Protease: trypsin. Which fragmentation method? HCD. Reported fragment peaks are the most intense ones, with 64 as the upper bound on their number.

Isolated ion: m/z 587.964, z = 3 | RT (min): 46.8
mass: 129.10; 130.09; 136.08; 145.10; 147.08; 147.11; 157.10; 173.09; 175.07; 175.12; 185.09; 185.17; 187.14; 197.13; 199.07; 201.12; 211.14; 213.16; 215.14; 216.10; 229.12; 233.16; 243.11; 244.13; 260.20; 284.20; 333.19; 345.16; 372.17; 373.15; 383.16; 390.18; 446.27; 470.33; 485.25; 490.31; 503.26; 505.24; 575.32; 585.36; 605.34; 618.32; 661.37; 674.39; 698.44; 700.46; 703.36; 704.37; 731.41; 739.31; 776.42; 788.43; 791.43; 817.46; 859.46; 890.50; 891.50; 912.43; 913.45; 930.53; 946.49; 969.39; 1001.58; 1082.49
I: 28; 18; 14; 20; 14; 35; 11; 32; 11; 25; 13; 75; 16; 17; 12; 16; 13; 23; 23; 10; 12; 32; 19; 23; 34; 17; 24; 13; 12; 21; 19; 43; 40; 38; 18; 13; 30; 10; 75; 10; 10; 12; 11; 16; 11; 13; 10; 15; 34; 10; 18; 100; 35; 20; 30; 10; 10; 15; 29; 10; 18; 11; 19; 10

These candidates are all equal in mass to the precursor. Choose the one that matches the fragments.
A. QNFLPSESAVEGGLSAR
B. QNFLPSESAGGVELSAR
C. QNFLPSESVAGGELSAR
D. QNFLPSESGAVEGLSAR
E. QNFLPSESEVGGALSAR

Option B. Matching b and y ions: 9 for A, 12 for B, 9 for C, 9 for D and 8 for E.

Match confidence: 0.99
Annotation:
175.12 → y1
216.10 → int SAG
243.11 → b2
333.19 → y3
372.17 → b3-H2O
373.15 → b3-NH3
390.18 → b3
446.27 → y4
485.25 → b4-H2O
503.26 → b4
575.32 → y5
674.39 → y6
731.41 → y7
788.43 → y8
859.46 → y9
946.49 → y10